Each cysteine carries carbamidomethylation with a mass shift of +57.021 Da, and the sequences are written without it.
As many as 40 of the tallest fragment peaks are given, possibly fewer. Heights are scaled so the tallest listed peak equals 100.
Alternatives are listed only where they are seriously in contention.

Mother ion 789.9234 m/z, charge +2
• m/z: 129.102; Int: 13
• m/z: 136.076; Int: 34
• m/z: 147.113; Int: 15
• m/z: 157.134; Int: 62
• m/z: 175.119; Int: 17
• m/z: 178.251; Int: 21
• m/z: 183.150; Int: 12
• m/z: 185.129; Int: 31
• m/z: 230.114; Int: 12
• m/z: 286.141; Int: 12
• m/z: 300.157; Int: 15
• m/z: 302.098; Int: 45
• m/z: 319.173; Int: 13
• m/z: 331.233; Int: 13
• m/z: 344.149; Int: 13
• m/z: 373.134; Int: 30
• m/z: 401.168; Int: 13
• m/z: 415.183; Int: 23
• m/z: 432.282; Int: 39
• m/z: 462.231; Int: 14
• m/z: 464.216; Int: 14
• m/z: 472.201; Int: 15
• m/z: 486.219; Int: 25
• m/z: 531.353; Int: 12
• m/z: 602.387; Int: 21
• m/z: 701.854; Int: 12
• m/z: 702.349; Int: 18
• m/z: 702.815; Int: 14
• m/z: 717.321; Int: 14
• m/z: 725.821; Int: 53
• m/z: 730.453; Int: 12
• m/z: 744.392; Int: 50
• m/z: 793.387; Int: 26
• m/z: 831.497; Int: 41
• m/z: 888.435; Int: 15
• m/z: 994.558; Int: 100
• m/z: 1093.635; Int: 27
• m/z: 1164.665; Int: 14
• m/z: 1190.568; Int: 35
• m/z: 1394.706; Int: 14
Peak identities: 129.10 y1-18; 136.08 Imm-Y; 147.11 y1; 157.13 a2; 185.13 b2; 230.11 int. TQ; 286.14 int. DAV; 300.16 b3; 302.10 int. DDA; 331.23 y3; 401.17 int. DDAV; 415.18 b4; 432.28 y4; 464.22 int. YTQA; 486.22 b5; 531.35 y5; 602.39 y6; 730.45 y7; 831.50 y8; 994.56 y9; 1093.64 y10; 1164.67 y11; 1394.71 y13
Possible peptides: {"ALDDAVYTQAVTALK": "99%"}
Mods: none | Share of listed intensity explained: 62% | Protein: PIN domain-containing protein (Moth_2207, Q2RGE3) | Protein positions: 55-69 | Taxon: Moorella thermoacetica | Observed mass: 1577.832 Da | Residues whose order the peaks leave open: A1-L2, A13-L14

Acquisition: Organism(s): Moorella thermoacetica ATCC 39073. Conditions of this sample: strain: ATCC 39073. Cleavage enzyme: trypsin. For these measurements the instrument was Orbitrap Fusion Lumos and fragmentation was done by HCD.